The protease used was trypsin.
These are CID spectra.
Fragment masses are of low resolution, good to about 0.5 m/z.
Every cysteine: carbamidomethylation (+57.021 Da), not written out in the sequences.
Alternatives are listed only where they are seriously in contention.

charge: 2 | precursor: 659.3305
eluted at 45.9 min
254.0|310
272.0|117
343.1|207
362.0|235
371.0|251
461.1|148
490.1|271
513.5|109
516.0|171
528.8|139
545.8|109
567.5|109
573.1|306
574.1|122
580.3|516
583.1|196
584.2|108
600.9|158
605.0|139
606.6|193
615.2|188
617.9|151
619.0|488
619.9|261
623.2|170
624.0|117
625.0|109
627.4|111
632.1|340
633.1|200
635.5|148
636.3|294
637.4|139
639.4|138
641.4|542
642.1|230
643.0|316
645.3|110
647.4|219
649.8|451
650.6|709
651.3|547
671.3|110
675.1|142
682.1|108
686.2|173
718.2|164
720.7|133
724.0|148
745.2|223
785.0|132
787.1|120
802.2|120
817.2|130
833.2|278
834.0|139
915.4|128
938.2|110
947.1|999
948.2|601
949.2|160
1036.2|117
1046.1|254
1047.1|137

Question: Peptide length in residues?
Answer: Length: 12 residues.

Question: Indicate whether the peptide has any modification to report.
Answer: Modifications to report: none.

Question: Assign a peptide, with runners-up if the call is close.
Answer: ASLVNDVEDVEK
Match confidence: very likely
Competing matches: ASLVNDIDDVEK, long shot
Different peptides fit this precursor.

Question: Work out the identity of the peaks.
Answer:
* 254.0 = b(3)-H2O
* 272.0 = b(3)
* 343.1 = a(4)
* 371.0 = b(4)
* 490.1 = y(4)
* 580.3 = y(10)²⁺
* 583.1 = b(6)-NH3
* 619.0 = y(5)
* 619.9 = y(5) isotope
* 650.6 = precursor-H2O²⁺
* 718.2 = y(6)
* 833.2 = y(7)
* 834.0 = y(7) isotope
* 947.1 = y(8)
* 948.2 = y(8) isotope
* 1046.1 = y(9)
* 1047.1 = y(9) isotope

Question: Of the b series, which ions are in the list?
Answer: b3 and b4.

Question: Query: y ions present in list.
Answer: y4, y5, y6, y7, y8, y9 and y10.